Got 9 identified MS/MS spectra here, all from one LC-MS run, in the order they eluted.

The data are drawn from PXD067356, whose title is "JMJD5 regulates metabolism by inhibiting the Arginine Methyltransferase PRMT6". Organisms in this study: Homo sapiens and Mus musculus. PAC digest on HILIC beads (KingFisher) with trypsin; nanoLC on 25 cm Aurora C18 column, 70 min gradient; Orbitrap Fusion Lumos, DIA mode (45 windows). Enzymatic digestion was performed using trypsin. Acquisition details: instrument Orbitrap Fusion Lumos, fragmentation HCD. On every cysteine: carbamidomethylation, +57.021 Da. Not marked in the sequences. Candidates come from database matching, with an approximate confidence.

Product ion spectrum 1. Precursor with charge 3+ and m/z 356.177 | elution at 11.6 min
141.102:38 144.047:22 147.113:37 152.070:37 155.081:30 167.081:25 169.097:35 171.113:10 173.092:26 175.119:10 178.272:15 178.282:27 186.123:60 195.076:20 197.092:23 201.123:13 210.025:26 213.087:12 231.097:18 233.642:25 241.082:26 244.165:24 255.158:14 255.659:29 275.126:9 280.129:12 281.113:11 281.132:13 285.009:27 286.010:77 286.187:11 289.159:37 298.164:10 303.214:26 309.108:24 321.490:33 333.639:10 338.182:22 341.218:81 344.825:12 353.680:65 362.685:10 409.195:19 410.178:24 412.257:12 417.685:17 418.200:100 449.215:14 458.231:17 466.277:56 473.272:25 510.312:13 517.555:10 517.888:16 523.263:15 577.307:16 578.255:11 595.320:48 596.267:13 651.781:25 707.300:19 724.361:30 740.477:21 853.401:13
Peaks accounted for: y1 = 147.113 | a2 = 186.123 | b2-NH3 = 197.092 | y3(2+) = 233.642 | y2-NH3 = 286.187 | y4-H2O(2+) = 289.159 | y4(2+) = 298.164 | y2 = 303.214 | y5-H2O(2+) = 353.680 | y5(2+) = 362.685 | y6-H2O(2+) = 418.200 | EYR internal = 449.215 | y3 = 466.277 | y4-H2O = 577.307 | EEYR internal = 578.255 | y4 = 595.320 | y5 = 724.361 | y6 = 853.401
Call: NVEEEYRK 99%

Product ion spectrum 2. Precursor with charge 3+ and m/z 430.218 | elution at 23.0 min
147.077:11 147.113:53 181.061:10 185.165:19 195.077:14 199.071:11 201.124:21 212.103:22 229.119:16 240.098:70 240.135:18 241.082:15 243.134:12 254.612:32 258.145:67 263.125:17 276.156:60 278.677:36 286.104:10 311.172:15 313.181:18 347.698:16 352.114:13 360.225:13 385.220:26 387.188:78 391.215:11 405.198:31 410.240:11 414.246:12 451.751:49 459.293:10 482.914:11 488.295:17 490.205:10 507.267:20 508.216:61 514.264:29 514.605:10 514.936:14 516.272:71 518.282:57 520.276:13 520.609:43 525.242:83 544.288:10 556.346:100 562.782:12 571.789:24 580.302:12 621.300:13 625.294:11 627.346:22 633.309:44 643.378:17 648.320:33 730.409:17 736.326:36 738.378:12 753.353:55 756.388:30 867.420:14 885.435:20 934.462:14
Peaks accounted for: y1 = 147.113 | LD-CO internal = 201.124 | LD internal = 229.119 | b2-H2O = 240.098 | b2-NH3 = 241.082 | IE internal = 243.134 | y2-H2O = 258.145 | b4-H2O(2+) = 263.125 | y2 = 276.156 | RLD internal = 385.220 | y3-H2O = 387.188 | y3 = 405.198 | y7(2+) = 451.751 | y8-H2O(2+) = 507.267 | ERLD internal = 514.264 | y8(2+) = 516.272 | y4 = 518.282 | b4-H2O = 525.242 | y9-NH3(2+) = 571.789 | y9(2+) = 580.302 | y5 = 633.309 | b6-H2O = 753.353 | b7-NH3 = 867.420
Call: EQERLDIEEK 99%

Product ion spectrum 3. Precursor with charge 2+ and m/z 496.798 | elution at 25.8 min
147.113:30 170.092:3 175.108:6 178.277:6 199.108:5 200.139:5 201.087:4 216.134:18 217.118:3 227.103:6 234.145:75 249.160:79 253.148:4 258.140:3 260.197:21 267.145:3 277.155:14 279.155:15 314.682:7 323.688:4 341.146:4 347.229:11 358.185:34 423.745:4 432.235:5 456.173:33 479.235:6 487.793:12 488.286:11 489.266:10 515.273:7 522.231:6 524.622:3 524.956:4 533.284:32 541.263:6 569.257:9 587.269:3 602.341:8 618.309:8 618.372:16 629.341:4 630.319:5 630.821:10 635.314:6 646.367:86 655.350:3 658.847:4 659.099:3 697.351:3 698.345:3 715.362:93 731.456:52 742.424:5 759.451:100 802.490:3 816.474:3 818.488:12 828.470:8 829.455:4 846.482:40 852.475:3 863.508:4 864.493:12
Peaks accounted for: y1 = 147.113 | y2-H2O = 216.134 | y2-NH3 = 217.118 | y2 = 234.145 | b4-H2O(2+) = 258.140 | b4(2+) = 267.145 | b5-H2O(2+) = 314.682 | b5(2+) = 323.688 | y3 = 347.229 | b7(2+) = 423.745 | b3 = 432.235 | prec-H2O(2+) = 487.793 | prec-NH3(2+) = 488.286 | b4-H2O = 515.273 | b4 = 533.284 | a5 = 618.372 | b5-NH3 = 629.341 | b5 = 646.367 | a6 = 731.456 | b6-NH3 = 742.424 | b6 = 759.451 | a7 = 818.488 | b7-H2O = 828.470 | b7-NH3 = 829.455 | b7 = 846.482
Call: RFQTLISK 99%

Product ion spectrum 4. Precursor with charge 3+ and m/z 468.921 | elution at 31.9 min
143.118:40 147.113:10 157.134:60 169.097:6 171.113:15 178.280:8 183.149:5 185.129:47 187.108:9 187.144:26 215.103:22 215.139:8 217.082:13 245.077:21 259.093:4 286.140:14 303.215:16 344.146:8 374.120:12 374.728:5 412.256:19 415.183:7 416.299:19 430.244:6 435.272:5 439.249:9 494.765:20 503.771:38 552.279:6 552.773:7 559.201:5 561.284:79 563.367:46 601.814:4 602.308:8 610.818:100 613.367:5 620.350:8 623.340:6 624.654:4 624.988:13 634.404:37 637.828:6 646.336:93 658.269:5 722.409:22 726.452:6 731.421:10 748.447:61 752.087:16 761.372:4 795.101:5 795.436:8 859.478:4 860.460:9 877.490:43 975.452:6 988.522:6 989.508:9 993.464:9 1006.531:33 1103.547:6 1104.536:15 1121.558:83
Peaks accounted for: AV-CO internal = 143.118 | y1 = 147.113 | a2 = 157.134 | AV internal = 171.113 | b2 = 185.129 | VD-CO internal = 187.108 | VD internal = 215.103 | DE-CO internal = 217.082 | DE internal = 245.077 | EE internal = 259.093 | AVD internal = 286.140 | y2 = 303.215 | VDE internal = 344.146 | DEE internal = 374.120 | y6(2+) = 374.728 | AVDE internal = 415.183 | y3 = 416.299 | y7-H2O(2+) = 430.244 | y7(2+) = 439.249 | y8-H2O(2+) = 494.765 | y8(2+) = 503.771 | y9-H2O(2+) = 552.279 | y9-NH3(2+) = 552.773 | y9(2+) = 561.284 | y4 = 563.367 | y10-H2O(2+) = 601.814 | y10-NH3(2+) = 602.308 | y10(2+) = 610.818 | y5 = 634.404 | y11-NH3(2+) = 637.828 | y11(2+) = 646.336 | y6-NH3 = 731.421 | y6 = 748.447 | y7-H2O = 859.478 | y7-NH3 = 860.460 | y7 = 877.490 | y8-H2O = 988.522 | y8-NH3 = 989.508 | y8 = 1006.531 | y9-H2O = 1103.547 | y9-NH3 = 1104.536 | y9 = 1121.558
Call: IAVDEENAFLRK 99%

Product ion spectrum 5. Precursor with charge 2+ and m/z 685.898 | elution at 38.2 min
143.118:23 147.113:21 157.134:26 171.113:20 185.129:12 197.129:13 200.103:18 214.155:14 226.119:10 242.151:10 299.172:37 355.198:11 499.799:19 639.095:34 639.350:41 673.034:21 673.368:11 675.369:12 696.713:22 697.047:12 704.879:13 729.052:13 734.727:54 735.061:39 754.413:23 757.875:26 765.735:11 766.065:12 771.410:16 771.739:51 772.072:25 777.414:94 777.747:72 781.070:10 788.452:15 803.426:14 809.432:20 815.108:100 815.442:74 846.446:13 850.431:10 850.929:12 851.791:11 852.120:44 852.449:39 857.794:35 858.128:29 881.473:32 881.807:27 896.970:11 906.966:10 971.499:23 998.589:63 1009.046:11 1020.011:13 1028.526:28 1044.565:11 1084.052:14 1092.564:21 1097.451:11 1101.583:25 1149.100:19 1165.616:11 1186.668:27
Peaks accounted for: y1 = 147.113 | a2 = 157.134 | b2 = 185.129 | b4-H2O = 355.198 | y9(2+) = 499.799 | y6 = 675.369 | y7 = 788.452 | y9 = 998.589 | y11 = 1186.668
Call: AISTPIITAQLDK 90%

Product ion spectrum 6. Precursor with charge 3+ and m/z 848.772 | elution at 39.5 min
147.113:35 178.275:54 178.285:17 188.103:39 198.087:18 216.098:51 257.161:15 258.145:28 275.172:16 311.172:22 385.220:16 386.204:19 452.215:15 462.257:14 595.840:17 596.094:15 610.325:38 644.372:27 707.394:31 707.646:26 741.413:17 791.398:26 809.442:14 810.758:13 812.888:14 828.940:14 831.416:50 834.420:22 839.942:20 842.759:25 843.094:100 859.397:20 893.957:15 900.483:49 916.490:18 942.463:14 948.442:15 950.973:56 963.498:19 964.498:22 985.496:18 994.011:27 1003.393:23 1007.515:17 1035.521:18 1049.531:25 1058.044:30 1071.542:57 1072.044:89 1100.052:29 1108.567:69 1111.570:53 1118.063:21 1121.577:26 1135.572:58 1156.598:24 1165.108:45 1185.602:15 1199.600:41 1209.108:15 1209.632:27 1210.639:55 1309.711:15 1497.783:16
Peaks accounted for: y1 = 147.113 | a2 = 188.103 | b2-H2O = 198.087 | b2 = 216.098 | y2-H2O = 257.161 | y2-NH3 = 258.145 | y2 = 275.172 | b3-H2O = 311.172 | y3-H2O = 385.220 | y3-NH3 = 386.204 | y5 = 644.372 | y20(3+) = 810.758 | b14(2+) = 828.940 | prec-NH3(3+) = 843.094 | b16-NH3(2+) = 942.463 | b16(2+) = 950.973 | y16-NH3(2+) = 985.496 | y16(2+) = 994.011 | b17(2+) = 1007.515 | y17-NH3(2+) = 1049.531 | y17(2+) = 1058.044 | b18(2+) = 1071.542 | b18(2+) isotope = 1072.044 | y18-NH3(2+) = 1100.052 | y18(2+) = 1108.567 | b19(2+) = 1135.572 | y19-NH3(2+) = 1156.598 | y19(2+) = 1165.108 | b20(2+) = 1199.600
Call: NTLTQTTENLRRVEEDIQQQK 99%

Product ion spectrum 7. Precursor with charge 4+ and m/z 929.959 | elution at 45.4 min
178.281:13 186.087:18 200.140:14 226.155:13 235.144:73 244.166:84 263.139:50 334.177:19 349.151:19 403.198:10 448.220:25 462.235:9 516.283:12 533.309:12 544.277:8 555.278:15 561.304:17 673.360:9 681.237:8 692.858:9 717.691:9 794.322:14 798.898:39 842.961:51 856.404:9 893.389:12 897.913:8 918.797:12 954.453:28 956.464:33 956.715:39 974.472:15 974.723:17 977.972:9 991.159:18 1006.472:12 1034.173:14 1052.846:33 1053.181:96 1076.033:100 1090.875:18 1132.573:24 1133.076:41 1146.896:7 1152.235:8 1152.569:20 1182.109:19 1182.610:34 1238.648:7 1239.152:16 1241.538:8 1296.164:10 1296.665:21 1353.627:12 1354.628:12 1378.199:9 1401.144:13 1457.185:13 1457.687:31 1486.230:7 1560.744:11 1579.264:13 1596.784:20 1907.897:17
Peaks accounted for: AN internal = 186.087 | y2-H2O = 226.155 | a2 = 235.144 | y2 = 244.166 | b2 = 263.139 | b3 = 334.177 | YAN internal = 349.151 | b4 = 448.220 | YANI internal = 462.235 | a5 = 533.309 | b5-NH3 = 544.277 | PVKDD internal = 555.278 | b5 = 561.304 | y12(2+) = 692.858 | y19(3+) = 717.691 | y14(2+) = 798.898 | y15(2+) = 856.404 | y24(3+) = 918.797 | y17(2+) = 977.972 | y28(3+) = 1052.846 | y28(3+) isotope = 1053.181 | y19(2+) = 1076.033 | y20(2+) = 1132.573 | y20(2+) isotope = 1133.076 | y31(3+) = 1152.235 | y31(3+) isotope = 1152.569 | y21(2+) = 1182.109 | y21(2+) isotope = 1182.610 | y22(2+) = 1238.648 | y22(2+) isotope = 1239.152 | b11 = 1241.538 | y23(2+) = 1296.164 | y23(2+) isotope = 1296.665 | b12 = 1354.628 | y14 = 1596.784
Call: VYANIGEDTYDIVIPVKDDPDEGEARLENEIPK 90%

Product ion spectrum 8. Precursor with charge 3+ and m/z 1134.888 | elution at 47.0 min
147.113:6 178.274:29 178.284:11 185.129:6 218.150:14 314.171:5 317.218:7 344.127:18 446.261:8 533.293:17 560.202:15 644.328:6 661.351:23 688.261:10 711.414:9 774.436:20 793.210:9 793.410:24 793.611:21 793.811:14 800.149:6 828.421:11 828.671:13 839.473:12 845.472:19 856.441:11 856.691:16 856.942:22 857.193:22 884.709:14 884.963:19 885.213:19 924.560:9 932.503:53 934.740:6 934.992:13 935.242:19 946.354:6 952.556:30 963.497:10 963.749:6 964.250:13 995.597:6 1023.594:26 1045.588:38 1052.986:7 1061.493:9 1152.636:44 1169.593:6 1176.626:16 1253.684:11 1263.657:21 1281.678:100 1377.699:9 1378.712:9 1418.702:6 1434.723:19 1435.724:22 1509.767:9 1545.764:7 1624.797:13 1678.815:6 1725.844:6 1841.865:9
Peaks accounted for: y1 = 147.113 | b2 = 185.129 | y2 = 218.150 | b3 = 314.171 | y3 = 317.218 | PMD internal = 344.127 | y4 = 446.261 | y5 = 533.293 | PMDTD internal = 560.202 | y6-NH3 = 644.328 | y6 = 661.351 | PMDTDQ internal = 688.261 | b6 = 711.414 | y7 = 774.436 | b7 = 839.473 | y8 = 845.472 | a8 = 924.560 | y9 = 932.503 | b8 = 952.556 | a9 = 995.597 | b9 = 1023.594 | y10 = 1045.588 | y20-NH3(2+) = 1052.986 | y20(2+) = 1061.493 | b10 = 1152.636 | y11 = 1176.626 | a11 = 1253.684 | y12 = 1263.657 | b11 = 1281.678 | y13 = 1377.699 | y13 isotope = 1378.712 | y14 = 1434.723 | y14 isotope = 1435.724 | b13 = 1509.767 | y15-NH3 = 1545.764 | b14 = 1624.797 | b15 = 1725.844
Call: IAELQRQLAEEPMDTDQGNSMLSAIQSEVAK 99%

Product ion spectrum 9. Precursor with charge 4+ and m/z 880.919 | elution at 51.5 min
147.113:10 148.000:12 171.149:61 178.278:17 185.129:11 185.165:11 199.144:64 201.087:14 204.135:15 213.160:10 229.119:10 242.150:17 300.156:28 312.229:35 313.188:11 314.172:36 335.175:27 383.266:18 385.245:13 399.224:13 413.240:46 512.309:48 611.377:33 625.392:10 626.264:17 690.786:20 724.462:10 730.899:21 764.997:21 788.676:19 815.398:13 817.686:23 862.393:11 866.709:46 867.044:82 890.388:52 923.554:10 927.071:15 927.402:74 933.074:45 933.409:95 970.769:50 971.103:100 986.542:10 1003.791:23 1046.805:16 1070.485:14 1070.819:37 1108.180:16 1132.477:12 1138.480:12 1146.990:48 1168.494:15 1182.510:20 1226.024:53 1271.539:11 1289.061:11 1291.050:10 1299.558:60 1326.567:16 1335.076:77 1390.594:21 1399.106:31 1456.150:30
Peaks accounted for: y1 = 147.113 | a2 = 171.149 | LA internal = 185.129 | VL-CO internal = 185.165 | b2 = 199.144 | AE internal = 201.087 | y2 = 204.135 | VL internal = 213.160 | EV internal = 229.119 | IQ internal = 242.150 | AEV internal = 300.156 | b3 = 312.229 | IQA internal = 313.188 | LAE internal = 314.172 | y3 = 335.175 | b4 = 383.266 | VLAE internal = 413.240 | b5 = 512.309 | b6 = 611.377 | y11(2+) = 626.264 | y12(2+) = 690.786 | b7 = 724.462 | y20(3+) = 764.997 | y21(3+) = 788.676 | y22(3+) = 817.686 | y23(3+) = 866.709 | y23(3+) isotope = 867.044 | y24(3+) = 890.388 | b9 = 923.554 | y25(3+) = 933.074 | y25(3+) isotope = 933.409 | y26(3+) = 970.769 | y26(3+) isotope = 971.103 | y27(3+) = 1003.791 | y28(3+) = 1046.805 | y29(3+) = 1070.485 | y29(3+) isotope = 1070.819 | y30(3+) = 1108.180 | y20-NH3(2+) = 1138.480 | y20(2+) = 1146.990 | y21(2+) = 1182.510 | y22(2+) = 1226.024 | y23-NH3(2+) = 1291.050 | y23(2+) = 1299.558 | y24-NH3(2+) = 1326.567 | y24(2+) = 1335.076 | y25-NH3(2+) = 1390.594 | y25(2+) = 1399.106
Call: VVLAEVIQAFSAPENAVRMDEARDNACNDMGK 99%